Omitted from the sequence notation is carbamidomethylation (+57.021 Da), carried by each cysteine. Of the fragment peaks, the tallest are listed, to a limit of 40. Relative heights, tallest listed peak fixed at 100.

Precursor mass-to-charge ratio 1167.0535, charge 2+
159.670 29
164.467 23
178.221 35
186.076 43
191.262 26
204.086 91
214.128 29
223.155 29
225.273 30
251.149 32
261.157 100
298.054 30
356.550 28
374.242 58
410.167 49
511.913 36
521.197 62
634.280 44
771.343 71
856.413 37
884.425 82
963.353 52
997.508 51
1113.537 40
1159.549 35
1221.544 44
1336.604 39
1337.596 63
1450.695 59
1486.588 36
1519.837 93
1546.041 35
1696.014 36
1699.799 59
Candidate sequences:
1) YDNQIHIIDFDDENNIINK, 90%
PTMs: none; Mass error: -2.0 ppm; Matched intensity: 39%; Cleavages seen: 7 of 18; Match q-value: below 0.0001; Species: Homo sapiens
Fragment annotation:
261.16	y2
374.24	y3
521.20	b4
634.28	b5
771.34	b6
884.43	b7
997.51	b8
1336.60	y11
1337.60	y11 M+1
1699.80	y14

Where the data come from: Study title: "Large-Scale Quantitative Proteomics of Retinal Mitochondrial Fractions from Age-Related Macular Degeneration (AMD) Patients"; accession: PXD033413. The material is from Homo sapiens. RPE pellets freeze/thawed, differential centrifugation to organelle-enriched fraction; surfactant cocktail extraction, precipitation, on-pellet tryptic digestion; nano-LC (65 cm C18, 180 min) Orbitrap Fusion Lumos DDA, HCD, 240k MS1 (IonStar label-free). Sample conditions: material: retinal pigment epithelium, organelle-enriched fraction; clinical group: early AMD (Minnesota Grading System stage 2). Protein digestion was performed with trypsin. The instrument was Orbitrap Fusion Lumos.